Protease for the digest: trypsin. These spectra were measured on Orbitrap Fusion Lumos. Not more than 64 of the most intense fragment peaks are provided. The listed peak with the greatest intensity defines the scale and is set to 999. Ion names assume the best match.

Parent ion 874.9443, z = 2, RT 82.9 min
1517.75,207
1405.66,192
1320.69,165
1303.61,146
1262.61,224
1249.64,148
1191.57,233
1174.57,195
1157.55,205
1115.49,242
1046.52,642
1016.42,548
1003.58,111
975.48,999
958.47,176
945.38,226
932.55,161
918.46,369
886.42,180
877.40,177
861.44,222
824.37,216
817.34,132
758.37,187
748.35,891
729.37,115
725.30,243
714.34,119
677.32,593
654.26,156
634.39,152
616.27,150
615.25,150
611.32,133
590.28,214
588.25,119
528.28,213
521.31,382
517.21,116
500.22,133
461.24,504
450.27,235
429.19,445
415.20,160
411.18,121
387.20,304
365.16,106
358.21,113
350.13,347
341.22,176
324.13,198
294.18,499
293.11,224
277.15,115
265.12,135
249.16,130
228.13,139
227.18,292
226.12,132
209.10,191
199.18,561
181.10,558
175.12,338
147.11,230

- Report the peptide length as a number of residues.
  Its length is 17 residues.

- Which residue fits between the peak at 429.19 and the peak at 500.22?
  Taking the difference yields 71.03, in agreement with alanine (A), residue mass 71.04.

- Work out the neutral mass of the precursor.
  1747.874 Da, which is the difference m/z − 1.00728 multiplied by 2.

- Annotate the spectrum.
  147.11,y1 +K
294.18,y2 +F
450.27,y4 +GV
521.31,y5 +A
634.39,y6 +I
932.55,y10
1003.58,y11 +A
1249.64,y13 +DM
1320.69,y14 +A
729.37,y15++ +H
429.19,b3 +YQH
500.22,b4 +A
615.25,b5 +D
945.38,b9
1016.42,b10 +A
1115.49,b11 +V
277.15,y2-NH3
411.18,b3-H2O
228.13,internal AGV
324.13,internal HAD
341.22,internal VIAG

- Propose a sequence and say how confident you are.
  YQHADMAGAAVIAGVFK, 99%